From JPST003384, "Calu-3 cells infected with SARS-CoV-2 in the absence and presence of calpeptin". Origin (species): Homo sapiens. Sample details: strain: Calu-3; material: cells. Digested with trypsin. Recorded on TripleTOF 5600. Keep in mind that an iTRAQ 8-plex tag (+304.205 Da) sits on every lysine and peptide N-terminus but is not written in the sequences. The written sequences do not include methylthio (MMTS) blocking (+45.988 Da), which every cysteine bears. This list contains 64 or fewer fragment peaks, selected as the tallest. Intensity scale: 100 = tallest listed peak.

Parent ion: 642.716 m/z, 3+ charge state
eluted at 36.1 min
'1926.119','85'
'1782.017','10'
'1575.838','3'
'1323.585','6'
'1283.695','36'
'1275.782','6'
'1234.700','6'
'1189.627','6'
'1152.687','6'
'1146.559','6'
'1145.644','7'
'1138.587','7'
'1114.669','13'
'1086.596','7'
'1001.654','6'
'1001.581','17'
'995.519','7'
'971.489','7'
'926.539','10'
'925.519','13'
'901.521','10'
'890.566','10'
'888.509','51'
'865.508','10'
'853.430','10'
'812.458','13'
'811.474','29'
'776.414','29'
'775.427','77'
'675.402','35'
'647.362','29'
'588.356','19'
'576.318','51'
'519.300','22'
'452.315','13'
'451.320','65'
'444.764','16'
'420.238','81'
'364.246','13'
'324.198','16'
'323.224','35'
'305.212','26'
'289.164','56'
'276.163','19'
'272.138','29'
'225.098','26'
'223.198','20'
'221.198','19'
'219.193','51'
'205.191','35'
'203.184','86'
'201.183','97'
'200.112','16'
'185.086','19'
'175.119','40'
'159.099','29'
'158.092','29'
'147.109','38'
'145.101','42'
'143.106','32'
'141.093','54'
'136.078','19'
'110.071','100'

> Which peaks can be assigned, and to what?
110.071	imm. H
305.212	intact tag
420.238	b1
451.320	y1
519.300	b2
576.318	b3
647.362	b4
675.402	y3
775.427	b5
812.458	y4
888.509	b6
1001.581	b7
1114.669	b8
1234.700	b9-NH3
1926.119	prec

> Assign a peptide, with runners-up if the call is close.
DVGAQILLHSHK
Conf.: 0.99

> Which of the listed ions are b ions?
b1, b2, b3, b4, b5, b6, b7 and b8.